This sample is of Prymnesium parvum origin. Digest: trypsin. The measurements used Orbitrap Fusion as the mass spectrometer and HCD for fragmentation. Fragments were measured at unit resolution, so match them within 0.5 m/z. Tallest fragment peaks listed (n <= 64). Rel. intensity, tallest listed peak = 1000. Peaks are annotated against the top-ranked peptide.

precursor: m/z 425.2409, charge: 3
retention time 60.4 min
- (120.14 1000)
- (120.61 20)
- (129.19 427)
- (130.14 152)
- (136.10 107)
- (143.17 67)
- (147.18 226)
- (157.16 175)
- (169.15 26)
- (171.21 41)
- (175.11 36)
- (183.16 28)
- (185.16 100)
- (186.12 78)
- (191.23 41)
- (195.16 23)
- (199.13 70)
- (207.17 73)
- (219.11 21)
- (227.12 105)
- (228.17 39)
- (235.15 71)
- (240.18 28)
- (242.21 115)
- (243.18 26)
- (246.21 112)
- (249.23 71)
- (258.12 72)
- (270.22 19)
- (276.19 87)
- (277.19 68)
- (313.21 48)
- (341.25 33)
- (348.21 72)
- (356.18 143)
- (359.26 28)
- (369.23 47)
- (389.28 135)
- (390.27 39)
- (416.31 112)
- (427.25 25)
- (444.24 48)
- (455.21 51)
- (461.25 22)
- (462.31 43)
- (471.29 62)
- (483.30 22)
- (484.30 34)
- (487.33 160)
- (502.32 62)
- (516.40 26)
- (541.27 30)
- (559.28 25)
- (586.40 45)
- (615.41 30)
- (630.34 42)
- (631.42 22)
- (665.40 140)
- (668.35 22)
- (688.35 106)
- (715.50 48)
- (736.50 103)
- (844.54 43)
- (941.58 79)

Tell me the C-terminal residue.
It is lysine (K).

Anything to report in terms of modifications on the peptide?
Negative.

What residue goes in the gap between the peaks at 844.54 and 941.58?
The match is proline (P): gap 97.04, residue mass 97.05.

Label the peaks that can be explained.
120.14 [F immonium] | 129.19 [y1-H2O] | 147.18 [y1] | 246.21 [y2] | 341.25 [y3-H2O] | 359.26 [y3] | 416.31 [y4] | 471.29 [y9(2+)] | 487.33 [y5] | 541.27 [b5-H2O] | 559.28 [b5] | 586.40 [y6] | 688.35 [b6] | 715.50 [y7] | 844.54 [y8] | 941.58 [y9]

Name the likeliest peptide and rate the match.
{"FGKPEEVAGLVK": 0.99}